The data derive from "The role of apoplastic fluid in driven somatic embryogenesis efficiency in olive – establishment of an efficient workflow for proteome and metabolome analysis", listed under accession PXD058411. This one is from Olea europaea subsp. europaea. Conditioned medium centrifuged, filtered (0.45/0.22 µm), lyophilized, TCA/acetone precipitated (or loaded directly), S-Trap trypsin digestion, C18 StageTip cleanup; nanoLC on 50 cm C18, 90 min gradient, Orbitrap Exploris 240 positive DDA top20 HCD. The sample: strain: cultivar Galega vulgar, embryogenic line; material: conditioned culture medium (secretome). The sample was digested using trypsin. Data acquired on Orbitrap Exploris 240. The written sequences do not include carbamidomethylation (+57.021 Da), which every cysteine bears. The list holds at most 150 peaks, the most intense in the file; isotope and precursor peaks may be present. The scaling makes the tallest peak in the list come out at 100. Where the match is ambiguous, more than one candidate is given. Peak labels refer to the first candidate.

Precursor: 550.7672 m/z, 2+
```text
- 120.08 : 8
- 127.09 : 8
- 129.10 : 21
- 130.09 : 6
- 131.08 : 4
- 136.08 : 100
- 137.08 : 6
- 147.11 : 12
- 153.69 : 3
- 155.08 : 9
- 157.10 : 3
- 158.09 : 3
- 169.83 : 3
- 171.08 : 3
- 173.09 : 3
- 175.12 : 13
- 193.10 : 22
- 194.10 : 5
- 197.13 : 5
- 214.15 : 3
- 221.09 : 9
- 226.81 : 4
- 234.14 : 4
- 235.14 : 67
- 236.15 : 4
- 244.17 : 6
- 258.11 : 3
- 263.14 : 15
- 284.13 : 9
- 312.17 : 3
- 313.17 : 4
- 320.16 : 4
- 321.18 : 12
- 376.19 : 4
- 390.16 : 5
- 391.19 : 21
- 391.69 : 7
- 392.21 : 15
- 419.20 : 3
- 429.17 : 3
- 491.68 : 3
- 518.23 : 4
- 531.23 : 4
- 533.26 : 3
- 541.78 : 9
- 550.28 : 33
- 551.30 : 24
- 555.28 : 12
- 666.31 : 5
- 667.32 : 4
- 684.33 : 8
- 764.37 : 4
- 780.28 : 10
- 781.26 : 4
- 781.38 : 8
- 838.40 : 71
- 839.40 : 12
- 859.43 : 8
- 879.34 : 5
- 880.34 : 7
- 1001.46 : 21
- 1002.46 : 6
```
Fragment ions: 136.08 -> imm(Y), 838.40 -> y8, 235.14 -> a2, 193.10 -> int(YG-CO), 129.10 -> y1-H2O, 1001.46 -> y9, 391.19 -> y7^2, 392.21 -> y4, 263.14 -> b2, 839.40 -> y8+i, 555.28 -> y5, 321.18 -> y3, 147.11 -> y1, 221.09 -> int(YG), 155.08 -> int(GP), 284.13 -> int(GPE), 127.09 -> int(GP-CO), 684.33 -> y6, 781.38 -> y7, 391.69 -> y7^2+i, 137.08 -> imm(Y)+i, 130.09 -> y1-NH3, 1002.46 -> y9+i, 194.10 -> int(YG-CO)+i, 390.16 -> int(PEY), 666.31 -> y6-H2O, 236.15 -> a2+i, 320.16 -> b3, 667.32 -> y6-H2O+i, 234.14 -> y2
Candidate: VYGPEYASSK
Probability: 99%
Runners-up: none
Modified residues: none | Formula: C50H73N11O17 | Calculated mass: 1099.5186 Da | Neutral mass: 1099.520 Da